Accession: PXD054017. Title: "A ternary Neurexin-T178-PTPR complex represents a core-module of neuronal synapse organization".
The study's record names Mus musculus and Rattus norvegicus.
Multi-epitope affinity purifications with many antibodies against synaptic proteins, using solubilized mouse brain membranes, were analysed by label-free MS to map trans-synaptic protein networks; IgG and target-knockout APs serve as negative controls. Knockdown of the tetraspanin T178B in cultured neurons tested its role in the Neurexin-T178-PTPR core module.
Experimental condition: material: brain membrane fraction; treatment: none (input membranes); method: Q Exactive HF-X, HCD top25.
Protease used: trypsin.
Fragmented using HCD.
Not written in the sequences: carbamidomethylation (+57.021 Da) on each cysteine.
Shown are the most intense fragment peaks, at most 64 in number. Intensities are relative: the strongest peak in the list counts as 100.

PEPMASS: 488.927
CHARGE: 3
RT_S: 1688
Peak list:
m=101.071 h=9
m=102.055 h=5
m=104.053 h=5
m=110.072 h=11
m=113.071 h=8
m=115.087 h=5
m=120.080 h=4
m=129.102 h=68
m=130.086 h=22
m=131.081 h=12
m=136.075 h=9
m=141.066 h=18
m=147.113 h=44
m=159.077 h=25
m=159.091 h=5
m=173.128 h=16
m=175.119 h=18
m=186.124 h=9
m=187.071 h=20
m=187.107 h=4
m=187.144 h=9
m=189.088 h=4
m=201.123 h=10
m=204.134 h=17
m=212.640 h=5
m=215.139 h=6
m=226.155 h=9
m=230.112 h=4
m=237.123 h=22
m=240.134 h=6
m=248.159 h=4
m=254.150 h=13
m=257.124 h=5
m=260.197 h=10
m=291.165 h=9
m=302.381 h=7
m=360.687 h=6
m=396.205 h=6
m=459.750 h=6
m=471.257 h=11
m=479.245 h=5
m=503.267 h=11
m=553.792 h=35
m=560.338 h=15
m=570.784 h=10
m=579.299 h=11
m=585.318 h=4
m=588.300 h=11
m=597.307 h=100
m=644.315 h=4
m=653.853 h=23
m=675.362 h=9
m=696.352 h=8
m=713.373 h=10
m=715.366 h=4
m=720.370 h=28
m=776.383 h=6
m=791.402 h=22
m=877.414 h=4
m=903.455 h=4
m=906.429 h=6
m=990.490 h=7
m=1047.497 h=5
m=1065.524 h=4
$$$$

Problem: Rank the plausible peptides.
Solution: {"GTISTSSRPVSTSGK": "confident, 99%"}

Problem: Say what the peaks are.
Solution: 129.102 is y1-H2O, 130.086 is y1-NH3, 131.081 is a2, 141.066 is b2-H2O, 147.113 is y1, 159.077 is b2, 173.128 is int(IS-CO), 186.124 is y2-H2O, 187.107 is y2-NH3, 187.144 is int(TI-CO), 189.088 is int(ST), 201.123 is int(IS), 204.134 is y2, 215.139 is int(TI), 254.150 is b3-H2O, 291.165 is y3, 459.750 is y9^2, 479.245 is y5, 503.267 is y10^2, 553.792 is y11^2, 579.299 is b12-NH3^2, 588.300 is y12-H2O^2, 597.307 is y12^2, 653.853 is y13^2, 675.362 is y7

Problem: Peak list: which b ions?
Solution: b2.

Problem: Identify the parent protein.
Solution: E3 ubiquitin-protein ligase MYCBP2 (Mycbp2, Q7TPH6, Mus musculus), residues 2789 to 2803.

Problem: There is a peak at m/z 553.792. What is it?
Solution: m/z 553.792 is identified as y11^2, representing the last 11 residues (TSSRPVSTSGK), charge 2+.